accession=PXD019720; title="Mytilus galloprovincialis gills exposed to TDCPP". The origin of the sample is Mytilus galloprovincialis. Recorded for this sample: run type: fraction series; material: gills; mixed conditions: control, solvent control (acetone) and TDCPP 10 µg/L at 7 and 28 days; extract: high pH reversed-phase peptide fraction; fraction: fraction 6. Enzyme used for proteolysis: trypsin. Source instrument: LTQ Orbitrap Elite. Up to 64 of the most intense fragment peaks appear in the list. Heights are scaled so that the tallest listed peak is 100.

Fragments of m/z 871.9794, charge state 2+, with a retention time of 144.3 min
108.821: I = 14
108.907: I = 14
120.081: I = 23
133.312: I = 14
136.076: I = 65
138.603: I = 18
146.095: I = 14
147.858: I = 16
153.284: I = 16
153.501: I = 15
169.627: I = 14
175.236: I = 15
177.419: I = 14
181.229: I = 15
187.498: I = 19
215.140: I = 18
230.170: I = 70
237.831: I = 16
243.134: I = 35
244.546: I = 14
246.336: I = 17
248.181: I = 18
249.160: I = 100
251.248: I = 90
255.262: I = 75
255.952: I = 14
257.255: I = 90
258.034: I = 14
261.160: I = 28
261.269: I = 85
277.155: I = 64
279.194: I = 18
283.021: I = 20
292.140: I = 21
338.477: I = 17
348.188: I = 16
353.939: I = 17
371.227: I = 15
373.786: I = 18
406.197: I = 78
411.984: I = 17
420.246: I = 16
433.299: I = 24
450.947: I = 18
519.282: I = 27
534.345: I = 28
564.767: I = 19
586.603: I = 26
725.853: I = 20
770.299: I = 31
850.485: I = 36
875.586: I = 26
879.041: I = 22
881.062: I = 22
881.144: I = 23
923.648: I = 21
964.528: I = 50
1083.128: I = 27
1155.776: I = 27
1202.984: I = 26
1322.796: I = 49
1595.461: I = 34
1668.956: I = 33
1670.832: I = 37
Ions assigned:
433.299  y2
534.345  y3
850.485  y6
964.528  y7
277.155  b2
406.197  b3
519.282  b4
249.160  a2
120.081  imm F
136.076  imm Y
230.170  intact tag
Candidate sequences:
1. YIELFLNSTQTGK[TMT6plex]: 99%
Calculated mass: 1741.9453 Da
Error: -0.6 ppm
Share of listed intensity explained: 30%
Backbone bonds with an ion: 7 of 12
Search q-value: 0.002
Observed mass: 1741.944 Da
Residues whose order the peaks leave open: Y1-I2, F5-L6, S8-Q10, G12-K13